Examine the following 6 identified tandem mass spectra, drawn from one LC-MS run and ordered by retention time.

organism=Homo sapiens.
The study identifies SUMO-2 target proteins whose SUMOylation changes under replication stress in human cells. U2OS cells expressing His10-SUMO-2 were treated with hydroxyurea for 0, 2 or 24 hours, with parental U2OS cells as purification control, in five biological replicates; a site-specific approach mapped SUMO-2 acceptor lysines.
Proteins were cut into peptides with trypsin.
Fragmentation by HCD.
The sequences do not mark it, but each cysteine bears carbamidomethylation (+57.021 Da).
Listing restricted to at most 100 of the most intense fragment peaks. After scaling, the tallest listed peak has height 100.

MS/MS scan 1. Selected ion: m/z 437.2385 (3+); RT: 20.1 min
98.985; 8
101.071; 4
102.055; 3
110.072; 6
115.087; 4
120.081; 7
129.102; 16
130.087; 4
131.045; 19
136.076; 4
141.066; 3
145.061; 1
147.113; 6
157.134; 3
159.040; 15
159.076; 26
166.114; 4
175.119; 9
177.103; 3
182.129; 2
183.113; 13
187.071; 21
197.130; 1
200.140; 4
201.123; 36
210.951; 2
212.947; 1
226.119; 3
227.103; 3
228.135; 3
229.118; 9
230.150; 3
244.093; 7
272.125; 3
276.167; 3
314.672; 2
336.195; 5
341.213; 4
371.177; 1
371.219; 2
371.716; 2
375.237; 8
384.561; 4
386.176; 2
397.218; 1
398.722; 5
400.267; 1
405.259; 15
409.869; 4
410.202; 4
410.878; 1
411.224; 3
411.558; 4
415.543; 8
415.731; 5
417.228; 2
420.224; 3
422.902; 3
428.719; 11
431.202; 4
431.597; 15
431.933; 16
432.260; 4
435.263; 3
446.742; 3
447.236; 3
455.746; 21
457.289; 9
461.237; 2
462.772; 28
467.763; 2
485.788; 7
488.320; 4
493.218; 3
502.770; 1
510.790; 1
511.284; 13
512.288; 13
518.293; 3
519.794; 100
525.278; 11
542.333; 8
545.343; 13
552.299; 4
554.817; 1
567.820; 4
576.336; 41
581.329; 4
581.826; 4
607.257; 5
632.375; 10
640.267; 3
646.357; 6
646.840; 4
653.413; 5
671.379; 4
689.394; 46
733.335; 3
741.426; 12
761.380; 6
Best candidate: (+43.01)-DLNDRPVGPRK
Confidence: very high
Other candidates: none in contention
Molecular formula: C54H92N20O18
Protein match: RNA-binding protein 12B (RBM12B, Q8IXT5)
Location: 985-995
Assigned peaks: 129.10 (y(1)-H2O) | 130.09 (y(1)-NH3) | 131.05 (a(1)) | 147.11 (y(1)) | 159.04 (b(1)) | 272.13 (b(2)) | 384.56 (y(10) 3+) | 386.18 (internal NDR) | 400.27 (y(3)) | 405.26 (y(7) 2+) | 457.29 (y(4)) | 462.77 (y(8) 2+) | 510.79 (y(9)-H2O 2+) | 511.28 (y(9)-NH3 2+) | 519.79 (y(9) 2+) | 567.82 (y(10)-NH3 2+) | 576.34 (y(10) 2+) | 640.27 (b(5)-NH3) | 653.41 (y(6))

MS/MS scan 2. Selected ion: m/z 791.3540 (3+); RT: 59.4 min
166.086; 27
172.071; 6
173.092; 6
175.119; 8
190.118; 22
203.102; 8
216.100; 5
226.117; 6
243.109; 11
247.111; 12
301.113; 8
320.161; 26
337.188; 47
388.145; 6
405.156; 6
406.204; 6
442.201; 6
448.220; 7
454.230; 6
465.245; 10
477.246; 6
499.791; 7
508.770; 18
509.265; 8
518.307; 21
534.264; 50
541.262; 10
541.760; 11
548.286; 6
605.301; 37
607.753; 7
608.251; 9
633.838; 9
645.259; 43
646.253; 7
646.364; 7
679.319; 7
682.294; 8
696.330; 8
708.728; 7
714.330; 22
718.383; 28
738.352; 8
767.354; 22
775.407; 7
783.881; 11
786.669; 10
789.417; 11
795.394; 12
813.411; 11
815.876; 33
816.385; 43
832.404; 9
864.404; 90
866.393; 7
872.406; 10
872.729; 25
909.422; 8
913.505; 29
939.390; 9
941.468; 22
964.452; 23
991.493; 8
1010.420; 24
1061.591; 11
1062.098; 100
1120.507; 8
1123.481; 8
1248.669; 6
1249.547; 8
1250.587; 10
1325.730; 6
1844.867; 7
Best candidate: SQGDWAPPPEGGM(+15.99)EQALAGASSGR
Confidence: high
Other candidates: none in contention
Molecular formula: C98H150N30O37S
Protein match: Zinc finger protein 263 (ZNF263, O14978)
Location: 341-364
Assigned peaks: 175.12 (y(1)) | 216.10 (b(2)) | 301.11 (internal QGD) | 388.15 (b(4)) | 406.20 (y(4)) | 477.25 (y(5)) | 534.26 (y(6)) | 605.30 (y(7)) | 645.26 (b(6)) | 718.38 (y(8)) | 767.35 (y(16) 2+) | 783.88 (y(17)-CH4SO 2+) | 789.42 (y(9)) | 815.88 (y(17) 2+) | 832.40 (y(18)-CH4SO 2+) | 864.40 (y(18) 2+) | 1250.59 (y(13))

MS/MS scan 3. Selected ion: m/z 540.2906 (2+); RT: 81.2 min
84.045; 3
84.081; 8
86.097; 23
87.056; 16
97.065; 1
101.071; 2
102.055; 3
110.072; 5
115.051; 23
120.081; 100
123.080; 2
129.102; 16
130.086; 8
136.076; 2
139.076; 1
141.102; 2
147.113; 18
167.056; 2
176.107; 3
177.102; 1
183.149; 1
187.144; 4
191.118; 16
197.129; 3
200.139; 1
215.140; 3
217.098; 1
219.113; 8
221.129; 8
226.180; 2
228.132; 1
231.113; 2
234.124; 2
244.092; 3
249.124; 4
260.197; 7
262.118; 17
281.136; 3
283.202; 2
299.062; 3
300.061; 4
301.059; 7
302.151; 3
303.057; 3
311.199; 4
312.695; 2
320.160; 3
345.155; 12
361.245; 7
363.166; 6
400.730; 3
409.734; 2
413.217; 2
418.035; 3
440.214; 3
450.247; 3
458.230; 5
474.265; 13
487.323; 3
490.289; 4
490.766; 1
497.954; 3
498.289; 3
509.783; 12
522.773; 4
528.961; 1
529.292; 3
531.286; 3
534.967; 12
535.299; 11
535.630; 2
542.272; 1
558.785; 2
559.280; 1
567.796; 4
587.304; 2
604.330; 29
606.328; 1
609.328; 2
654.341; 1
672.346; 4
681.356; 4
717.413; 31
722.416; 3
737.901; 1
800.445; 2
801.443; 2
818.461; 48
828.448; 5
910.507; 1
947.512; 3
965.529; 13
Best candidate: (+43.01)-AFTLNETLK
Confidence: very high
Other candidates: none in contention
Molecular formula: C48H78N12O16
Protein match: Zinc finger and BTB domain-containing protein 38 (ZBTB38, Q8NAP3)
Location: 1074-1082
Assigned peaks: 84.05 (immonium E-H2O) | 84.08 (immonium K-NH3) | 86.10 (immonium L/I) | 87.06 (a(1)) | 102.06 (immonium E) | 115.05 (b(1)) | 120.08 (immonium F) | 129.10 (y(1)-H2O) | 130.09 (y(1)-NH3) | 147.11 (y(1)) | 187.14 (internal TL-CO) | 197.13 (internal TL-H2O) | 200.14 (internal LN-CO) | 215.14 (internal TL) | 221.13 (internal FT-CO) | 228.13 (internal LN) | 231.11 (internal FT-H2O) | 234.12 (a(2)) | 244.09 (internal NE) | 249.12 (internal FT) | 260.20 (y(2)) | 262.12 (b(2)) | 345.16 (b(3)-H2O) | 361.25 (y(3)) | 363.17 (b(3)) | 400.73 (y(7)-H2O 2+) | 409.73 (y(7) 2+) | 474.27 (y(8)-H2O 2+) | 490.29 (y(4)) | 531.29 (precursor-H2O 2+) | 587.30 (y(5)-NH3) | 604.33 (y(5)) | 717.41 (y(6)) | 800.45 (y(7)-H2O) | 818.46 (y(7)) | 947.51 (y(8)-H2O) | 965.53 (y(8))

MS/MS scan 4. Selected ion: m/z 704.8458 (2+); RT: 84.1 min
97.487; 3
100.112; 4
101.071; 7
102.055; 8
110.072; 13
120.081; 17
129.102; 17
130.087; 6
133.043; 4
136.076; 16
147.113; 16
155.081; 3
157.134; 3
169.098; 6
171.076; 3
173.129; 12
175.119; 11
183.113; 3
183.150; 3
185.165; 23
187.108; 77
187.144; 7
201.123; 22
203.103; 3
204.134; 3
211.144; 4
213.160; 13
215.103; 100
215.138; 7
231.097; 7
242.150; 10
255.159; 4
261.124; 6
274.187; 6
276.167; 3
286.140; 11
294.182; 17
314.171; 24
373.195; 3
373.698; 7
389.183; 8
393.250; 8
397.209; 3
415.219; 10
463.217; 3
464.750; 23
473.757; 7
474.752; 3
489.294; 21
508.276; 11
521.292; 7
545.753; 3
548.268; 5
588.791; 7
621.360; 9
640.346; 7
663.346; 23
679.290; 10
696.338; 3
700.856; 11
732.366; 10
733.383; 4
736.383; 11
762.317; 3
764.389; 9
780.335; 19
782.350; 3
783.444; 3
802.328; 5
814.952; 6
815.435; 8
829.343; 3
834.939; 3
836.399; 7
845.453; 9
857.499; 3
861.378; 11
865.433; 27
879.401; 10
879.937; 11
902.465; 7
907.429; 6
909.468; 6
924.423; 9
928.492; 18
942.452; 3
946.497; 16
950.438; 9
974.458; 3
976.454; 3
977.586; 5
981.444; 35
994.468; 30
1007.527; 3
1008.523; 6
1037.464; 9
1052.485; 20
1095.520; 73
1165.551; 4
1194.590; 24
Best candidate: DVVTEEDLDVFK
Confidence: very high
Other candidates: none in contention
Molecular formula: C62H97N13O24
Protein match: Histone acetyltransferase KAT6B (KAT6B, Q8WYB5)
Location: 686-697
Assigned peaks: 102.06 (immonium E) | 120.08 (immonium F) | 129.10 (y(1)-H2O) | 130.09 (y(1)-NH3) | 147.11 (y(1)) | 173.13 (internal VT-CO) | 183.11 (internal VT-H2O) | 187.11 (a(2)) | 201.12 (internal VT) | 203.10 (internal TE-CO) | 215.10 (b(2)) | 231.10 (internal TE) | 294.18 (y(2)) | 314.17 (b(3)) | 393.25 (y(3)) | 397.21 (b(4)-H2O) | 415.22 (b(4)) | 508.28 (y(4)) | 548.27 (y(9) 2+) | 588.79 (y(10)-H2O 2+) | 621.36 (y(5)) | 696.34 (precursor-NH3 2+) | 736.38 (y(6)) | 865.43 (y(7)) | 976.45 (y(8)-H2O) | 994.47 (y(8)) | 1095.52 (y(9)) | 1194.59 (y(10))

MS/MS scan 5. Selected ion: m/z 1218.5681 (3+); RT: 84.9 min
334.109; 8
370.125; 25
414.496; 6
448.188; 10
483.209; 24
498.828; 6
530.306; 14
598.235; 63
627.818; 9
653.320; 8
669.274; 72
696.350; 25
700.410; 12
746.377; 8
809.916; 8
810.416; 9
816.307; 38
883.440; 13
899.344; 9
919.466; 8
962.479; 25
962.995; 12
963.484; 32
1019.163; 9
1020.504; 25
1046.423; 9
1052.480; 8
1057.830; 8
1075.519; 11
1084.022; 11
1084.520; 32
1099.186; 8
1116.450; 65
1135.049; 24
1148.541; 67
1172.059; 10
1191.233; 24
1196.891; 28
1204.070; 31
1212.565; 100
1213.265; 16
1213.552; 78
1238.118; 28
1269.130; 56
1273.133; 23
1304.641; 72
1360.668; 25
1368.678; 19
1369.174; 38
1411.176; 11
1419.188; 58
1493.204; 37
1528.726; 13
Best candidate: QEELDAMTQALQEQDSAFGAVHAQM(+15.99)HAAVGQLGR
Confidence: high
Other candidates: none in contention
Molecular formula: C152H241N47O54S2
Protein match: Protein PML (PML, P29590)
Location: 237-270
Assigned peaks: 370.13 (b(3)-NH3) | 483.21 (b(4)-NH3) | 530.31 (y(5)) | 598.24 (b(5)-NH3) | 627.82 (y(12) 2+) | 669.27 (b(6)-NH3) | 696.35 (y(13) 2+) | 700.41 (y(7)) | 809.92 (y(16) 2+) | 810.42 (y(16) 2+ isotope) | 883.44 (y(17) 2+) | 962.48 (y(19) 2+) | 1075.52 (y(21)-NH3 2+) | 1084.02 (y(21) 2+) | 1148.54 (y(22) 2+) | 1204.07 (y(23)-NH3 2+) | 1212.57 (y(23) 2+) | 1213.55 (b(11)-NH3) | 1269.13 (y(24) 2+) | 1304.64 (y(25) 2+) | 1368.68 (y(26) 2+) | 1369.17 (y(26) 2+ isotope) | 1419.19 (y(27) 2+)

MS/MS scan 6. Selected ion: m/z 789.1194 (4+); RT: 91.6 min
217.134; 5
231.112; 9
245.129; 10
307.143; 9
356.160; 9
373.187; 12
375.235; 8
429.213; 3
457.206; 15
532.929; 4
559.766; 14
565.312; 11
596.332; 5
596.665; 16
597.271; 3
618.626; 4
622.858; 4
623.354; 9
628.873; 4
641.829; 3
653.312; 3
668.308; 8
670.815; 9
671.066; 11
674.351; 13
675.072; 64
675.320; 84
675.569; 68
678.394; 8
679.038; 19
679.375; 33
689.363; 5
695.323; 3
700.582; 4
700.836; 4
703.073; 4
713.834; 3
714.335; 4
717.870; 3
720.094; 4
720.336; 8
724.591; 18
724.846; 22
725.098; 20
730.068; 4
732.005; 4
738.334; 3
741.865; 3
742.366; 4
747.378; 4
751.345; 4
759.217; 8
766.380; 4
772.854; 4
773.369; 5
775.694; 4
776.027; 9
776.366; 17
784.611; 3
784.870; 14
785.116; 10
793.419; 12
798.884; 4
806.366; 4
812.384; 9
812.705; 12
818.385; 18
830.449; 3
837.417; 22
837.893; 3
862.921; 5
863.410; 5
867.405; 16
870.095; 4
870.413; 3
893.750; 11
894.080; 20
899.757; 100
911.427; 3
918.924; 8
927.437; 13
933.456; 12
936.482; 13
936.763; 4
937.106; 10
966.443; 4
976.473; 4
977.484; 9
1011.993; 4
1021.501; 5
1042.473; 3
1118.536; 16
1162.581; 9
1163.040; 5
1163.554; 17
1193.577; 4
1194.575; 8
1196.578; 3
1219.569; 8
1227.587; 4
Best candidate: (-17.03)-QFPTPFQLQCHIESTHTPHEFSTICK
Confidence: high
Other candidates: none in contention
Molecular formula: C141H205N37O42S2
Protein match: Zinc finger protein 280D (ZNF280D, Q6N043)
Location: 366-391
Assigned peaks: 231.11 (a(2)) | 307.14 (y(2)) | 356.16 (b(3)) | 373.19 (internal PFQ) | 429.21 (a(4)) | 457.21 (b(4)) | 559.77 (y(9) 2+) | 675.32 (b(11)-H2O 2+) | 695.32 (y(17) 3+) | 720.34 (y(12)-H2O 2+) | 724.59 (y(24) 4+) | 724.85 (y(24) 4+ isotope) | 725.10 (y(24) 4+ 2nd isotope) | 738.33 (y(6)-NH3) | 772.85 (y(13) 2+) | 775.69 (y(19) 3+) | 776.03 (y(19) 3+ isotope) | 776.37 (y(19) 3+ 2nd isotope) | 784.61 (precursor-H2O 4+) | 784.87 (precursor-NH3 4+) | 785.12 (precursor-NH3 4+ isotope) | 818.39 (y(20) 3+) | 867.41 (y(21) 3+) | 899.76 (y(22) 3+) | 933.46 (y(23) 3+) | 1042.47 (y(17) 2+) | 1118.54 (y(9)) | 1163.04 (y(19) 2+) | 1219.57 (y(10))